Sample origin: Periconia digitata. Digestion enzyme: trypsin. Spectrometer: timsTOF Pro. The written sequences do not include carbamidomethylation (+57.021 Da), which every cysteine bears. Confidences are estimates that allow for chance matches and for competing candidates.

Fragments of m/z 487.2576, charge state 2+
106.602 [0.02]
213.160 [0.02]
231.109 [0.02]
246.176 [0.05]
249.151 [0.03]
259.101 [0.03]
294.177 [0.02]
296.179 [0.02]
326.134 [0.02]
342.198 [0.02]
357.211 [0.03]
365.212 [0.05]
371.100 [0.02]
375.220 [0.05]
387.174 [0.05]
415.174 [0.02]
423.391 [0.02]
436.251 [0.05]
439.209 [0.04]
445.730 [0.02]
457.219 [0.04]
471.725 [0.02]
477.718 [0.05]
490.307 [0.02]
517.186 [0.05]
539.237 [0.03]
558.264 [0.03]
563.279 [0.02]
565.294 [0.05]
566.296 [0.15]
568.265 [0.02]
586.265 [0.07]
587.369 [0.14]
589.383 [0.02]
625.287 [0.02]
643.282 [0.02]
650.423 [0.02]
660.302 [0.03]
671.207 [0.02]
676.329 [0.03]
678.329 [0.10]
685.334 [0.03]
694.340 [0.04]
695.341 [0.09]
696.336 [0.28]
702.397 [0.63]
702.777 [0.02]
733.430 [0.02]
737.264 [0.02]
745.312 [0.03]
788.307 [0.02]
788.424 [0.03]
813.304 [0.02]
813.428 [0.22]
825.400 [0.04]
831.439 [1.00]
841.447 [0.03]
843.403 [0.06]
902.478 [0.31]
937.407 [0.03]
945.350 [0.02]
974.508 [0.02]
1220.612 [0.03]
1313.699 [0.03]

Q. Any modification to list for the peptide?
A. No, none to report.

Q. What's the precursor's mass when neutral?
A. Evaluating 2 × (m/z − 1.00728) gives 972.501 Da.

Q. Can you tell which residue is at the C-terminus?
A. Lysine, K.

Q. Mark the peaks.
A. {"246.176": "y2 +VK", "375.220": "y3 +E", "587.369": "y5 +VL", "702.397": "y6 +D", "831.439": "y7 +E", "902.478": "y8 +A", "357.211": "y3-H2O", "813.428": "y7-H2O", "213.160": "internal VL", "342.198": "internal VLE"}

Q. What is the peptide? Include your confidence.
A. AAEDVLEVK
Posterior probability: 0.99
Other possibilities: none

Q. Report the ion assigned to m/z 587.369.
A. Ion: y5. m/z: 587.369. Corresponds to the last 5 residues (VLEVK), charge 1+.

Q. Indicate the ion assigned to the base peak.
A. mz=831.439; ion=y7; description=the last 7 residues (EDVLEVK), charge 1+